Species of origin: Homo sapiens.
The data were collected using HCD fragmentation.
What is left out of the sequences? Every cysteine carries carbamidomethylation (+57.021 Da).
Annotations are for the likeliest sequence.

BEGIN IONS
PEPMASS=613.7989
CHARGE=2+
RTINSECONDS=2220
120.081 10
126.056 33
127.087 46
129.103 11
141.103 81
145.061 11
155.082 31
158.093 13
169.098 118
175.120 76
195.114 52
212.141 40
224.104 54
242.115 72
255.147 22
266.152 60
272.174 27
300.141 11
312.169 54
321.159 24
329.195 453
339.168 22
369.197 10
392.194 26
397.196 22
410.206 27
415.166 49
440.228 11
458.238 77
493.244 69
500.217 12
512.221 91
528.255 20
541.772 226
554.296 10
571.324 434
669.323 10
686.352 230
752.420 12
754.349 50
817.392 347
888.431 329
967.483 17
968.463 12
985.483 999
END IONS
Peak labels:
* 175.120 = y1 +R
* 272.174 = y2 +P
* 329.195 = y3 +G
* 458.238 = y4 +E
* 571.324 = y5 +L
* 686.352 = y6 +D
* 817.392 = y7 +M
* 888.431 = y8 +A
* 985.483 = y9 +P
* 493.244 = y9(2+)
* 541.772 = y10(2+) +P
* 145.061 = b2 +SG
* 242.115 = b3 +P
* 339.168 = b4 +P
* 410.206 = b5 +A
* 158.093 = y1-NH3
* 255.147 = y2-NH3
* 312.169 = y3-NH3
* 440.228 = y4-H2O
* 554.296 = y5-NH3
* 669.323 = y6-NH3
* 968.463 = y9-NH3
* 224.104 = b3-H2O
* 321.159 = b4-H2O
* 392.194 = b5-H2O
* 127.087 = internal GP-CO
* 141.103 = internal PA-CO
* 155.082 = internal GP
* 169.098 = internal PA
* 195.114 = internal PP
* 266.152 = internal PPA
* 300.141 = internal PAM
* 397.196 = internal PPAM
* 415.166 = internal PAMD
* 512.221 = internal PPAMD
* 528.255 = internal PAMDL
Candidate: SGPPAMDLEGPR
Est. probability: 0.99
Modifications: none
Elemental formula: C51H83N15O18S
Mass error: +5.8 ppm
Bonds covered: 10 of 11
Source protein: Amyloid-beta A4 precursor protein-binding family A member 3 (APBA3, O96018)
Location: 11-22
Species: Homo sapiens
Precursor neutral mass: 1225.583 Da
Stretches of unproven order: S1-G2